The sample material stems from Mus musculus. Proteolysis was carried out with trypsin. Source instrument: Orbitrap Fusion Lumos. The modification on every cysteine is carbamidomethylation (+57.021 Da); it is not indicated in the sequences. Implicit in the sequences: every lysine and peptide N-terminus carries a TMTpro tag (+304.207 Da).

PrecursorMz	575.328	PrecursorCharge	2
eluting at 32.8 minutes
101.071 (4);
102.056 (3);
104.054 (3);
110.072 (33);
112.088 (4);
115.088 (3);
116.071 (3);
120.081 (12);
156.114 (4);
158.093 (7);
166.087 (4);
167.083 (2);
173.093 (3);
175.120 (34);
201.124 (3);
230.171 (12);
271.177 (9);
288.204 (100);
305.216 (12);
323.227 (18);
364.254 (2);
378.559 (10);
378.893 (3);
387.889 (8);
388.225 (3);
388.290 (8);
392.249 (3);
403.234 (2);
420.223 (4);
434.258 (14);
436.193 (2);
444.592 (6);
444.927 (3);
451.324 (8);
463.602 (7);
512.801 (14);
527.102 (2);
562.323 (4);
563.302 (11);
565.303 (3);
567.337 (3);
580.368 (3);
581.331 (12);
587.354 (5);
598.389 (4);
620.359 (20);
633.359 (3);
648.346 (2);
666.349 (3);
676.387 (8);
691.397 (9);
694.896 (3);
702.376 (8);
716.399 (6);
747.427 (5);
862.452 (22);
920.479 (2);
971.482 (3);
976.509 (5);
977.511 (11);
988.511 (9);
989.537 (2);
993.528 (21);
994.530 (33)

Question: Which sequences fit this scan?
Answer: EELADLR [high, 95%]

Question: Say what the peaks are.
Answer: 175.120 [y1], 288.204 [y2], 403.234 [y3], 587.354 [y5], 716.399 [y6], 434.258 [b1], 563.302 [b2], 676.387 [b3], 747.427 [b4], 862.452 [b5], 158.093 [y1-17], 271.177 [y2-17], 102.056 [imm(E)], 112.088 [imm(R-17)], 305.216 [whole tag]

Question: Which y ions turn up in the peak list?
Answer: y1, y2, y3, y5 and y6.

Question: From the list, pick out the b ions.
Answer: b1, b2, b3, b4 and b5.

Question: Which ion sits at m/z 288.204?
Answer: m/z 288.204 corresponds to y2, i.e. the last 2 residues (LR), charge 1+.